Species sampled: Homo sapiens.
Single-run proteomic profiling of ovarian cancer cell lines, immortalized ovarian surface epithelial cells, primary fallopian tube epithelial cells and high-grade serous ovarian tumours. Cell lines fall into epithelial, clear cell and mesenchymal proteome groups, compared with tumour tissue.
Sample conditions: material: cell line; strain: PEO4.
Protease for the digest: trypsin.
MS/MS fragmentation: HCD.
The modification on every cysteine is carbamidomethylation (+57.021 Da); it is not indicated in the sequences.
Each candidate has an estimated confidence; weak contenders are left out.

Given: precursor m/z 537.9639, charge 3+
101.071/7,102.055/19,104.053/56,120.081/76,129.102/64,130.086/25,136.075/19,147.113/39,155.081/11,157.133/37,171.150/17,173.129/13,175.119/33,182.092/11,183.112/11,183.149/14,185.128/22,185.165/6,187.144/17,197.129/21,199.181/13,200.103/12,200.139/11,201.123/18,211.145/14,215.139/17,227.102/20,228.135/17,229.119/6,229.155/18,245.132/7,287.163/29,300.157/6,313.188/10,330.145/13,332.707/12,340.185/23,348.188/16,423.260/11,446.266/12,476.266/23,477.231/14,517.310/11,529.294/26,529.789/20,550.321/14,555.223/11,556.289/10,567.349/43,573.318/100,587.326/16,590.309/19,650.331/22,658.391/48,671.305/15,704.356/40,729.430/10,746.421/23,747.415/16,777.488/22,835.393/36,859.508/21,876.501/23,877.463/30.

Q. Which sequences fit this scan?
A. KVPELPLMNLENSK
Conf.: 99%

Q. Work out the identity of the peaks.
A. 147.11 y1 +K, 348.19 y3 +NS, 477.23 y4 +E, 590.31 y5 +L, 704.36 y6 +N, 835.39 y7 +M, 567.35 b5, 332.71 b6++ +P, 777.49 b7 +L, 129.10 y1-H2O, 130.09 y1-NH3, 211.15 b2-NH3, 550.32 b5-NH3, 340.19 int. PEL, 102.06 imm E, 104.05 imm M

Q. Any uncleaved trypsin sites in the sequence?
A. The missed-cleavage count is 1, with no cut after K1.

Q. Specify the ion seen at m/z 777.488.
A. The annotation at m/z 777.488 is b7, which stands for the first 7 residues (KVPELPL), charge 1+.